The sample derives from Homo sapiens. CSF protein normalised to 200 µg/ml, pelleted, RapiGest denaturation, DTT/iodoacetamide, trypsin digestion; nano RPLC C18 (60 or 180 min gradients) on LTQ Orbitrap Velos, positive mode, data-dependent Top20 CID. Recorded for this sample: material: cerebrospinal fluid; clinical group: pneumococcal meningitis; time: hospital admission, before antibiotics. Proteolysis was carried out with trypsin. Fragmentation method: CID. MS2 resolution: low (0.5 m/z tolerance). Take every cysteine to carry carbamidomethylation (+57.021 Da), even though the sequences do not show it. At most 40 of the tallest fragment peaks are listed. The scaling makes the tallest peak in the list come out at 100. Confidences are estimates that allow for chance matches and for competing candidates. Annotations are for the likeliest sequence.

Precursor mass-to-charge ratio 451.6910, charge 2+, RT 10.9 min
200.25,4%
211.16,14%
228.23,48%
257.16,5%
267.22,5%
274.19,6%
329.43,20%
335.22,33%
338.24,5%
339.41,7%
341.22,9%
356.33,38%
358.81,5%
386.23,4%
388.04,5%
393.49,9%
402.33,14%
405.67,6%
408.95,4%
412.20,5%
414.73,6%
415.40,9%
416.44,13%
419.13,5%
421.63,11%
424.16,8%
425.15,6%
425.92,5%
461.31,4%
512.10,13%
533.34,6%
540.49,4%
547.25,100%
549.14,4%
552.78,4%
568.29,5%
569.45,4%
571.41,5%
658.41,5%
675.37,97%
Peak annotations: y4+ (547.25), y5+ (675.37), b2+ (228.23), b3+ (356.33), y5-H2O++ (329.43), b2-NH3+ (211.16), y6++ or y3+ (416.44), b3-NH3+ (339.41), y4++ (274.19), y5-NH3+ (658.41), y2-H2O+ (267.22), a2+ (200.25)
Leading candidate: ARQMMHE (confidence 70%); or other (confidence 30%)
Precursor neutral mass: 901.367 Da